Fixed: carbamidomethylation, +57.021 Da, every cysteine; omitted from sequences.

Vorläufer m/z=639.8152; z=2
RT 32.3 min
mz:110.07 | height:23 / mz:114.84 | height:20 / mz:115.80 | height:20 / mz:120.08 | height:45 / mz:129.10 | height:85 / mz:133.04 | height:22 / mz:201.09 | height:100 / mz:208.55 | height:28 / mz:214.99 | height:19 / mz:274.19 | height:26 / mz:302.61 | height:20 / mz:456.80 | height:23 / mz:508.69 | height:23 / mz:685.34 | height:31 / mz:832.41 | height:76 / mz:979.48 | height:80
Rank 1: EAVFFQSHSAR - 90%
PTMs: none
Chemical formula: C57H83N17O17
Calculated mass: 1277.6153 Da
Precursor mass error: +0.4 ppm
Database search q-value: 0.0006
Protein: DNA-directed RNA polymerase II subunit RPB9 (POLR2I, P36954)
Position in protein: 93-103
Organism: Homo sapiens
Neutral mass: 1277.616 Da
Explained peaks:
201.09  b2
979.48  y8
832.41  y7
120.08  immonium F
685.34  y6
110.07  immonium H

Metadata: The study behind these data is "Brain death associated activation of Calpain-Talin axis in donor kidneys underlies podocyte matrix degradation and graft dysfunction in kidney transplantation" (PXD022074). Sample species: Homo sapiens. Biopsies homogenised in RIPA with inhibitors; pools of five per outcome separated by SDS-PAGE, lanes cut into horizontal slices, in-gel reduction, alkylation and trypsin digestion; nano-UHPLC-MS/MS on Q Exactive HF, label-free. The sample: run type: fraction series; material: kidney cortex biopsy, pooled; fraction: gel slice 22. Proteins were digested with trypsin. The spectra were recorded on Q Exactive HF.